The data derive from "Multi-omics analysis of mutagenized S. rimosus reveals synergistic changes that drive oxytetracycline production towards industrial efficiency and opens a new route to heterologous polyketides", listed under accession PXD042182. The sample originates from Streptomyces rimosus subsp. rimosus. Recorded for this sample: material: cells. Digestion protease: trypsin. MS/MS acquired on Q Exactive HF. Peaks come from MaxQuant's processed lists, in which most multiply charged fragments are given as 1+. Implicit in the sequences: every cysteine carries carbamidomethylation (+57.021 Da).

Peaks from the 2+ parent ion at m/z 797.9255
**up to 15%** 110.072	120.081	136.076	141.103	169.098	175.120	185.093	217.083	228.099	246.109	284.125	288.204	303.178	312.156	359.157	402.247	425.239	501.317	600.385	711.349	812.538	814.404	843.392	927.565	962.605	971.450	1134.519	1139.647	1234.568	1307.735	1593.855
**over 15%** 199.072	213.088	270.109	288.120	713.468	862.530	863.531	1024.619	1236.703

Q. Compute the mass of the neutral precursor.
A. Subtract 1.00728 from the m/z and multiply the result by 2: 1593.836 Da.

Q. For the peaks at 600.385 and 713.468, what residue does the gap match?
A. They sit 113.083 apart, and that matches leucine or isoleucine (L/I) (residue mass 113.084).

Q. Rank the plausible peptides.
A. DTAAPDPDVLVVVGAR (near certain, 99%)

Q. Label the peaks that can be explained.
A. y10 = 1024.619 | y12 = 1236.703 | b3-H2O = 270.109 | b3 = 288.120 | b2-H2O = 199.072 | int. PD = 213.088 | y7 = 713.468 | y8 = 812.538 | b4 = 359.157 | y6 = 600.385 | y1 = 175.120 | y5 = 501.317 | y11 = 1139.647 | b2 = 217.083 | int. PDV = 312.156 | y13 = 1307.735 | int. PD-CO = 185.093 | y4 = 402.247 | int. AP = 169.098 | y3 = 303.178 | y9 = 927.565 | int. PDVL = 425.239 | int. AP-CO = 141.103 | int. APD = 284.125